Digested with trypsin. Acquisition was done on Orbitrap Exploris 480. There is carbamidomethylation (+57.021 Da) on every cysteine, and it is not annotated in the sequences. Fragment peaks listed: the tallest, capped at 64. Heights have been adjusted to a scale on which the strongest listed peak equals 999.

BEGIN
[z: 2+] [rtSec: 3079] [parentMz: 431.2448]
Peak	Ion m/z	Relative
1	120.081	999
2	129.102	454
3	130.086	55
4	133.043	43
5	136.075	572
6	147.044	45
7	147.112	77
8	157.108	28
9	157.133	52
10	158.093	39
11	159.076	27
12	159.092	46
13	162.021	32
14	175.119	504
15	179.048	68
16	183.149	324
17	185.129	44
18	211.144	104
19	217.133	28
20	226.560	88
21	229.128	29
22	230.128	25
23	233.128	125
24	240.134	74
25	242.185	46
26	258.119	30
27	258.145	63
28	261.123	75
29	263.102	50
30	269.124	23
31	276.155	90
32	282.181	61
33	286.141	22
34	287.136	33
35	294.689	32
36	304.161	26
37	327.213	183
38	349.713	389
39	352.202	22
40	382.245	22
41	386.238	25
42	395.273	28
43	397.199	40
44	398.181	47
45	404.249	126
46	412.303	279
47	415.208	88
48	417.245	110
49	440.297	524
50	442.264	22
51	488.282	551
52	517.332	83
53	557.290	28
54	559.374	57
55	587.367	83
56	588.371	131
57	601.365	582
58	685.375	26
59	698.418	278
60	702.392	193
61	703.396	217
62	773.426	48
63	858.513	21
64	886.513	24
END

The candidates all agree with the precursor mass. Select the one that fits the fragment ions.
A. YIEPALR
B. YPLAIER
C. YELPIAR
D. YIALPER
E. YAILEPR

Option B: YPLAIER. Matched b and y ion counts: 3 for A, 8 for B, 3 for C, 4 for D and 3 for E.

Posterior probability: 0.99
Peak identities: 136.075 immonium Y, 157.108 y1-H2O, 158.093 y1-NH3, 175.119 y1, 233.128 a2, 261.123 b2, 282.181 int. PLA, 287.136 y2-NH3, 304.161 y2, 349.713 y6 2+, 417.245 y3, 488.282 y4, 601.365 y5, 698.418 y6